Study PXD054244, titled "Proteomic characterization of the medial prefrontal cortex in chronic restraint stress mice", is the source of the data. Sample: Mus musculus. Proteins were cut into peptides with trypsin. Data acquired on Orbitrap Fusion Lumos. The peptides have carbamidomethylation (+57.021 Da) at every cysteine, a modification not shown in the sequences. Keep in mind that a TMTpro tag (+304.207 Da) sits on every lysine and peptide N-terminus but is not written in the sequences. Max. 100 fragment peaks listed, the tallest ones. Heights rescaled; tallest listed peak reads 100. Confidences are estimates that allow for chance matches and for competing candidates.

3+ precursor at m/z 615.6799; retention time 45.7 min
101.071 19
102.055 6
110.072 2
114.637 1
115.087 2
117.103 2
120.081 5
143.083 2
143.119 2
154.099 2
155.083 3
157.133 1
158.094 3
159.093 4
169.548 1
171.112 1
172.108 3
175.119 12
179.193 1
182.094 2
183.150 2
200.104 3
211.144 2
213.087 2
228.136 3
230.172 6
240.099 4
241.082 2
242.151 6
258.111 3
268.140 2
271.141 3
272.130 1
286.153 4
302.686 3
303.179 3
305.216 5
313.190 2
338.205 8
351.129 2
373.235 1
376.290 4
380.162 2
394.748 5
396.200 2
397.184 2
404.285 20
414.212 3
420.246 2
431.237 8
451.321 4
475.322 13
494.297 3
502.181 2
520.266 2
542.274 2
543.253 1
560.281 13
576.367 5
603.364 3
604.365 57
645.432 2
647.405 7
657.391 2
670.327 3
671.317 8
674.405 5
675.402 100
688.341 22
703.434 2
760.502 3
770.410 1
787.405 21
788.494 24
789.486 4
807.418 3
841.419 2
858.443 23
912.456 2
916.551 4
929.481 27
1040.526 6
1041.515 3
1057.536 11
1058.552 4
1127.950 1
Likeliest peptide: VAEAIQAAVQEQQR
How sure: high, 99%
Molecular formula: C72[13C]7H134N22[15N]2O26; Share of listed intensity explained: 82%; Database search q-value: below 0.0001; From protein: Coiled-coil domain-containing protein 91 (Ccdc91, Q9D8L5); Location: 352-365; Protein's organism: Mus musculus; Precursor neutral mass: 1844.018 Da
Fragment annotation: 675.40 (b4); 604.37 (b3); 929.48 (y8); 788.49 (b5); 858.44 (y7); 688.34 (y5); 787.41 (y6); 404.29 (b1); 101.07 (imm Q); 475.32 (b2); 560.28 (y4); 175.12 (y1); 1057.54 (y9); 671.32 (y5-NH3); 431.24 (y3); 647.41 (a4); 1040.53 (y9-NH3); 102.06 (imm E); 242.15 (internal-IQ); 576.37 (a3); 305.22 (whole tag); 240.10 (internal-QE-H2O); 286.15 (y2-NH3); 376.29 (a1); 916.55 (b6); 200.10 (internal-QA); 158.09 (y1-NH3); 670.33 (y5-H2O); 172.11 (internal-QA-CO); 414.21 (y3-NH3); 303.18 (y2); 271.14 (internal-QAA); 258.11 (internal-QE); 228.14 (internal-VQ); 542.27 (y4-H2O); 143.12 (internal-AV-CO); 841.42 (y7-NH3); 657.39 (b4-H2O); 115.09 (internal-AA-CO); 912.46 (y8-NH3); 143.08 (internal-AA); 313.19 (internal-AIQ); 520.27 (y9-H2O²⁺); 543.25 (y4-NH3); 272.13 (y4-NH3²⁺); 171.11 (internal-AV)